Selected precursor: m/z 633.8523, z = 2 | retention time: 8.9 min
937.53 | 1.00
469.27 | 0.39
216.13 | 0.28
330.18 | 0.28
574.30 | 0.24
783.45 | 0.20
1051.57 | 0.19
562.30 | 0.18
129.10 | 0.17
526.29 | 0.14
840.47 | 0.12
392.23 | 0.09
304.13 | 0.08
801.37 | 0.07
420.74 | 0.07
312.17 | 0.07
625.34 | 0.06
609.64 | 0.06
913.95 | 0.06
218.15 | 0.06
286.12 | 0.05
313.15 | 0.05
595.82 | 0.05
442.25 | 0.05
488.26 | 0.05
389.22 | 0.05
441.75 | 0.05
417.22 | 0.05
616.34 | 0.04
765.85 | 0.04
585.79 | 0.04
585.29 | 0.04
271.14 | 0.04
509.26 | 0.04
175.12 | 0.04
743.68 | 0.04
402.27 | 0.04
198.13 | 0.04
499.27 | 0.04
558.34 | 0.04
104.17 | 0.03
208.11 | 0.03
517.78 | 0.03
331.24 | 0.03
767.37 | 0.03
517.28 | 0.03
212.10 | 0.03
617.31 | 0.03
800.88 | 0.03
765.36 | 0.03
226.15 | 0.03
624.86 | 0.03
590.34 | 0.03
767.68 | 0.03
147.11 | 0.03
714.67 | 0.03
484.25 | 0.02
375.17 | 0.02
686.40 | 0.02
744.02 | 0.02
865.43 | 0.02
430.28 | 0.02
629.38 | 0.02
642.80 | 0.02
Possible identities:
1. SKNPGPGAQAAIR, probability 0.99
Molecular formula: C53H91N19O17
Theoretical neutral mass: 1265.6840 Da
Intensity explained: 61%
From protein: Small ribosomal subunit protein uS11 (rps11, Q6LXM9)
Protein's organism: Methanococcus maripaludis
Order not fixed by the main ion series: A10-I12
Fragment matches: y1 175.12 | b2-H2O 198.13 | int NP 212.10 | b2 216.13 | int AQA 271.14 | b3-H2O 312.17 | b3-NH3 313.15 | b3 330.18 | y8++ 392.23 | y9++ 420.74 | y4 430.28 | y10++ 469.27 | b5 484.25 | y11-NH3++ 517.78 | y11++ 526.29 | y5 558.34 | y12++ 590.34 | precursor-NH3++ 625.34 | y6 629.38 | y7 686.40 | y8 783.45 | y9 840.47 | y10 937.53 | y11 1051.57

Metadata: The study's record names Nitratidesulfovibrio vulgaris str. Hildenborough and Methanococcus maripaludis S2. Experimental condition: material: whole cells; medium: CCMA medium, anaerobic, 37 °C; time: stationary phase. Proteolysis was carried out with trypsin. For these measurements the instrument was Orbitrap Exploris 480 and fragmentation was done by HCD.